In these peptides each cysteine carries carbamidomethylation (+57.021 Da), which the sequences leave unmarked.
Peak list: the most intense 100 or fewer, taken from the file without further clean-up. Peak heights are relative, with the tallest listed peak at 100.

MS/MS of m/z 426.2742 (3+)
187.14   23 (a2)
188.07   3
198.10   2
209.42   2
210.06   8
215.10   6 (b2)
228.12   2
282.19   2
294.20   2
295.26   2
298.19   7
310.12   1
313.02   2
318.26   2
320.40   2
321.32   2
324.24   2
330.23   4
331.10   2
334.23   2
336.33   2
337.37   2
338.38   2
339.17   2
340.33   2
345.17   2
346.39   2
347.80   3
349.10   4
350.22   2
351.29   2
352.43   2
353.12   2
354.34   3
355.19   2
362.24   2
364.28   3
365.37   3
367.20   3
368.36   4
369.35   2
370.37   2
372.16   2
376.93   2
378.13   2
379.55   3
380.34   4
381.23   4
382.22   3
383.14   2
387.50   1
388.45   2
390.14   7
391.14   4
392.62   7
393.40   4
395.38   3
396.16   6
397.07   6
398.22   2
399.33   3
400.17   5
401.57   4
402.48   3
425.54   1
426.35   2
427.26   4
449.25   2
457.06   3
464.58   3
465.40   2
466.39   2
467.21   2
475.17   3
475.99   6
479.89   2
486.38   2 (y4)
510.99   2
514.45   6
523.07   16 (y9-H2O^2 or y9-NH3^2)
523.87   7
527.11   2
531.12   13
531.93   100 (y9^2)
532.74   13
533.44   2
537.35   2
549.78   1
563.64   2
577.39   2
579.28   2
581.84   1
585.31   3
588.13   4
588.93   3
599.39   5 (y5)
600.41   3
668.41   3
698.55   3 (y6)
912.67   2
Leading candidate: TILNHVLHVVK[Label:2H(4)] (prob. 99%)
Modified residues: a SILAC label on K11; Cleavages seen: 4 of 10; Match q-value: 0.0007; Protein match: Serine-protein kinase ATM (ATM, Q13315); Observed mass: 1275.801 Da

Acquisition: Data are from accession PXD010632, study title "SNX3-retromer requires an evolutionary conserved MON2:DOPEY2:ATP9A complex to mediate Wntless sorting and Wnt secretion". Material from Homo sapiens was analysed. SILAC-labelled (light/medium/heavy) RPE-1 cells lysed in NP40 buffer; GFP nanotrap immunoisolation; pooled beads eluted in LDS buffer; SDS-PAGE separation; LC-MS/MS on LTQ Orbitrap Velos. Recorded for this sample: strain: RPE-1; material: cell lysate; extract: GFP nanotrap immunoprecipitation; silac channels: GFP (light), GFP-SNX3 (medium), GFP-SNX12 (heavy). Enzymatic digestion was performed using trypsin. Fragmentation: CID; instrument: LTQ Orbitrap Velos. Expect fragment mass errors of up to 0.5 m/z.